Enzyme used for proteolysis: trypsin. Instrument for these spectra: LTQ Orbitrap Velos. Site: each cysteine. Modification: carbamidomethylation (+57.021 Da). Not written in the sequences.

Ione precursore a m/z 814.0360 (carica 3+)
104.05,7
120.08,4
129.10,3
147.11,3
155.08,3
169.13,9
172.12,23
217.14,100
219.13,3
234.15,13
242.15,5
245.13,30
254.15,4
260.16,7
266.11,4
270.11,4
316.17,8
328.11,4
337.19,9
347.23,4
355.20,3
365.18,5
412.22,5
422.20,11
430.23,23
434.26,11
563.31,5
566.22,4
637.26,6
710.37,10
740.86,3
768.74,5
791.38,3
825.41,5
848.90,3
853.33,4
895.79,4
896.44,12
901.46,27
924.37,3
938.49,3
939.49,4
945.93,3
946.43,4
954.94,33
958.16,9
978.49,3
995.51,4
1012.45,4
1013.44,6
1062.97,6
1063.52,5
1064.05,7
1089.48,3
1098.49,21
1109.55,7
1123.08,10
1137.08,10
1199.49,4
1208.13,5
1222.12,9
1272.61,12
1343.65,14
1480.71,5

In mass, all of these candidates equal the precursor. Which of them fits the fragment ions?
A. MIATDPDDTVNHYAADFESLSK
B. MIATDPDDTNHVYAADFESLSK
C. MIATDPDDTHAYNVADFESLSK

(C)
The b and y ion matches total 18 for A, 18 for B and 21 for C.

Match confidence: near certain, 99%
Labelled peaks:
  147.11 y1
  234.15 y2
  347.23 y3
  434.26 y4
  563.31 y5
  710.37 y6
  896.44 y8
  995.51 y9
  1109.55 y10
  1272.61 y11
  1343.65 y12
  1480.71 y13
  740.86 y13(2+)
  791.38 y14(2+)
  848.90 y15(2+)
  954.94 y17(2+)
  1012.45 y18(2+)
  1062.97 y19(2+)
  1098.49 y20(2+)
  245.13 b2
  316.17 b3
  129.10 y1-H2O
  945.93 y17-H2O(2+)
  946.43 y17-NH3(2+)
  1089.48 y20-H2O(2+)
  217.14 a2
  328.11 internal-DPD
  566.22 internal-PDDTH
  637.26 internal-PDDTHA
  104.05 Imm-M
  120.08 Imm-F